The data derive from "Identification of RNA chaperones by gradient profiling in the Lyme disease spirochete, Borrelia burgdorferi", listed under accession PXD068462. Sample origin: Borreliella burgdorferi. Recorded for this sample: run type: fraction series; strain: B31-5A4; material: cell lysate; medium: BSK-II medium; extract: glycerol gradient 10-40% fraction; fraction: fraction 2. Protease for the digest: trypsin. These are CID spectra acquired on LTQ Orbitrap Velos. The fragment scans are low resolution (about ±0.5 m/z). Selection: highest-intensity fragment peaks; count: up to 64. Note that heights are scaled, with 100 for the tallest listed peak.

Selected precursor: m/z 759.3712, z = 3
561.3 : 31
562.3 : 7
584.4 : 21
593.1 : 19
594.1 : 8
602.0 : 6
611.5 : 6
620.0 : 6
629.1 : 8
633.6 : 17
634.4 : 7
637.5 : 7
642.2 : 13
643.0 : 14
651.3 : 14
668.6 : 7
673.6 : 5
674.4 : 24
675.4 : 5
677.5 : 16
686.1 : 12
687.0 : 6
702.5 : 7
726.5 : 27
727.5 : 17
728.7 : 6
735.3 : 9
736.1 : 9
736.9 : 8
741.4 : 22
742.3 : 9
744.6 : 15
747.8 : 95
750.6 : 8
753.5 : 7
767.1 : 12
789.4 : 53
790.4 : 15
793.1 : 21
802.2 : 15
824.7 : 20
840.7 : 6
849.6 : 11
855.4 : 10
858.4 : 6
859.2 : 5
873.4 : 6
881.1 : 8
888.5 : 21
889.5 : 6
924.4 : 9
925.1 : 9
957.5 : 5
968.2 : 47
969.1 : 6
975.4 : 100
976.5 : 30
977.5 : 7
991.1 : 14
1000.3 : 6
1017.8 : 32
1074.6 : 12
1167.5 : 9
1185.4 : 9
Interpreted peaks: 561.3 = y5; 674.4 = y6; 789.4 = y7; 888.5 = y8; 975.4 = y9; 702.5 = y13^2; 767.1 = y14^2; 824.7 = y15^2; 881.1 = y16^2; 924.4 = y17^2; 968.2 = y18^2; 1017.8 = y19^2; 873.4 = b8; 602.0 = b11^2; 651.3 = b12^2; 744.6 = b14^2; 802.2 = b15^2; 858.4 = b16^2; 957.5 = y9-H2O; 855.4 = b8-H2O; 849.6 = b16-H2O^2; 991.1 = b19-H2O^2; 1074.6 = y10 or y20^2; 562.3 = y5 isotope; 675.4 = y6 isotope; 790.4 = y7 isotope; 889.5 = y8 isotope; 976.5 = y9 isotope
Best candidate: QNVSSLDEKNSVSVDLPGEMK
ID confidence: 99%
Mods: none | Theoretical neutral mass: 2275.1002 Da | Precursor mass error: -3.7 ppm | Bonds covered: 13 of 20 | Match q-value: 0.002 | Order taken from the database: Q1-N2, K9-S11, P17-K21